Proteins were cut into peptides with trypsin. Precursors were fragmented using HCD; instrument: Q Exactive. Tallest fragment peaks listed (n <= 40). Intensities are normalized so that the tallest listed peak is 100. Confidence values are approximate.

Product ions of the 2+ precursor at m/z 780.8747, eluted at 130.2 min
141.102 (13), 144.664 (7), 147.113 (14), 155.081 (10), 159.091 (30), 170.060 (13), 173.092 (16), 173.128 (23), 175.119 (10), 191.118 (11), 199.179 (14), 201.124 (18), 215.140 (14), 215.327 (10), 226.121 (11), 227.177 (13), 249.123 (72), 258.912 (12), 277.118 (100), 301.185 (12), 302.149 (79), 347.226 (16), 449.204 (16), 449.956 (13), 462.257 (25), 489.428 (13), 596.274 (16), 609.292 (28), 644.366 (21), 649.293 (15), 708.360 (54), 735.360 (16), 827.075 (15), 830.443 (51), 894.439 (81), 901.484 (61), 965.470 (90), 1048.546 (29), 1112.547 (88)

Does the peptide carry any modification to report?
Yes, oxidation on M9.

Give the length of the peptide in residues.
Its length is 13 residues.

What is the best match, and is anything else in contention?
ATFEFAWVM(ox)DSLK [high]

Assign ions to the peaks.
147.113 [y_1] | 347.226 [y_3] | 462.257 [y_4] | 609.292 [y_5] | 708.360 [y_6] | 894.439 [y_7] | 965.470 [y_8] | 1112.547 [y_9] | 173.092 [b_2] | 449.204 [b_4] | 596.274 [b_5] | 644.366 [y_6-CH4SO] | 830.443 [y_7-CH4SO] | 901.484 [y_8-CH4SO] | 1048.546 [y_9-CH4SO] | 155.081 [b_2-H2O] | 302.149 [b_3-H2O] | 649.293 [b_6-H2O] | 173.128 [int(SL-CO)] | 201.124 [int(SL)] | 249.123 [int(TF)] | 277.118 [int(FE)] | 159.091 [W immonium]

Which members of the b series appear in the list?
b2, b4 and b5.